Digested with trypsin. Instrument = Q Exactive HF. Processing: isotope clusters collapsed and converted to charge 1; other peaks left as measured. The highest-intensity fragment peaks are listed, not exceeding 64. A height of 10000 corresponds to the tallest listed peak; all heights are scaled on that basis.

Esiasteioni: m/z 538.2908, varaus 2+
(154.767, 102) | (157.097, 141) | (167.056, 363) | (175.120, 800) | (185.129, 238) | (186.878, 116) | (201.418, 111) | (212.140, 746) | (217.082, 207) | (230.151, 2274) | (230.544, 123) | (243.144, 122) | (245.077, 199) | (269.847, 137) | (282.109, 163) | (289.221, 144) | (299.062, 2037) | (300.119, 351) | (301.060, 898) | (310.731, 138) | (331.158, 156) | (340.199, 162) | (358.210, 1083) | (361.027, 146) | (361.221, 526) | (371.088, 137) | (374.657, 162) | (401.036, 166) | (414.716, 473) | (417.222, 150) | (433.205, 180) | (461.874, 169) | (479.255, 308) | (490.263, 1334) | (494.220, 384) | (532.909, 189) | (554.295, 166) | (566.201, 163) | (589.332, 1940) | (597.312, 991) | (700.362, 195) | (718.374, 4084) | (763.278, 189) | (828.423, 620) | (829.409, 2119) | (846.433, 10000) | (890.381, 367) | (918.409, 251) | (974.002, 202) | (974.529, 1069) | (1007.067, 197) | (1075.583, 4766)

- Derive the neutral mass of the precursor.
  The expression (m/z − 1.00728) × 2 evaluates to 1074.567 Da.

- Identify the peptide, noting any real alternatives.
  TKQEVEVSR (99%)

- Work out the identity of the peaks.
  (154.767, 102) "?" | (157.097, 141) "?" | (167.056, 363) "?" | (175.120, 800) "y1" | (185.129, 238) "?" | (186.878, 116) "?" | (201.418, 111) "?" | (212.140, 746) "b2-H2O" | (217.082, 207) "?" | (230.151, 2274) "b2" | (230.544, 123) "?" | (243.144, 122) "?" | (245.077, 199) "?" | (269.847, 137) "?" | (282.109, 163) "?" | (289.221, 144) "?" | (299.062, 2037) "?" | (300.119, 351) "?" | (301.060, 898) "?" | (310.731, 138) "?" | (331.158, 156) "?" | (340.199, 162) "b3-H2O" | (358.210, 1083) "b3" | (361.027, 146) "?" | (361.221, 526) "y3" | (371.088, 137) "?" | (374.657, 162) "?" | (401.036, 166) "?" | (414.716, 473) "y7-H2O++" | (417.222, 150) "?" | (433.205, 180) "?" | (461.874, 169) "?" | (479.255, 308) "y8-NH3++" | (490.263, 1334) "y4" | (494.220, 384) "?" | (532.909, 189) "?" | (554.295, 166) "?" | (566.201, 163) "?" | (589.332, 1940) "y5" | (597.312, 991) "?" | (700.362, 195) "y6-H2O" | (718.374, 4084) "y6" | (763.278, 189) "?" | (828.423, 620) "y7-H2O" | (829.409, 2119) "y7-NH3" | (846.433, 10000) "y7" | (890.381, 367) "?" | (918.409, 251) "?" | (974.002, 202) "?" | (974.529, 1069) "y8" | (1007.067, 197) "?" | (1075.583, 4766) "p"

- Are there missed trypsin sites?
  It contains 1, located after K2.

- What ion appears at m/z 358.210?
  Assignment for m/z 358.210: b3, i.e. the first 3 residues (TKQ), charge 1+.

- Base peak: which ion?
  The ion y7 gives the peak at m/z 846.433; it corresponds to the last 7 residues (QEVEVSR), charge 1+.